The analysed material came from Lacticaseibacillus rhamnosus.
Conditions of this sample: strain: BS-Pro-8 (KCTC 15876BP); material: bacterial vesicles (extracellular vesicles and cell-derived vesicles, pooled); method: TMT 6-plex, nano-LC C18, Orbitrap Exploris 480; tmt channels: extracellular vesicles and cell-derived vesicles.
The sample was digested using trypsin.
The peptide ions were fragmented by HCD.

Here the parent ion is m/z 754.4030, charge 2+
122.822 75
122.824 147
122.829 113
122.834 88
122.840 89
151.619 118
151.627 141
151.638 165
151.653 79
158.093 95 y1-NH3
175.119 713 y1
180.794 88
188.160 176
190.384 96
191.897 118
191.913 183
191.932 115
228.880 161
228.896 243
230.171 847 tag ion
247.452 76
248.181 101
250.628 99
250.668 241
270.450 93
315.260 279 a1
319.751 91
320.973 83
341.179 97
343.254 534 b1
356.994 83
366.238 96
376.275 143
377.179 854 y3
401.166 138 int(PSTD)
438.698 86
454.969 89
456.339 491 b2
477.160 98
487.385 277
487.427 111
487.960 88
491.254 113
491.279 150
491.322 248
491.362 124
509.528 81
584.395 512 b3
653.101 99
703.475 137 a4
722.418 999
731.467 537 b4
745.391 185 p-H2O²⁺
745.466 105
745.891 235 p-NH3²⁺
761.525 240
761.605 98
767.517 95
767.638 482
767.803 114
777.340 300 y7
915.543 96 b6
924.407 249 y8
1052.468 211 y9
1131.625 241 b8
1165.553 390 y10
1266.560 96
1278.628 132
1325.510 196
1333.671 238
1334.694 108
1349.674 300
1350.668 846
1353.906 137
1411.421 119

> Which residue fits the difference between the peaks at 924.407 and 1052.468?
Observed 128.061, residue mass 128.059, matched to glutamine (Q).

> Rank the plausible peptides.
[TMT6plex]-LLQFPSTDSDR
Match confidence: 0.99
Other possibilities: none found

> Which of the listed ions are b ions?
b1, b2, b3, b4, b6 and b8.

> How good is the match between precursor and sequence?
m/z (calc) = 754.4013; error = +2.2 ppm.

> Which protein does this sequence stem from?
Protein DltD (dltD, P55154), residues 174 to 184.

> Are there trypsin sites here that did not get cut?
No missed sites.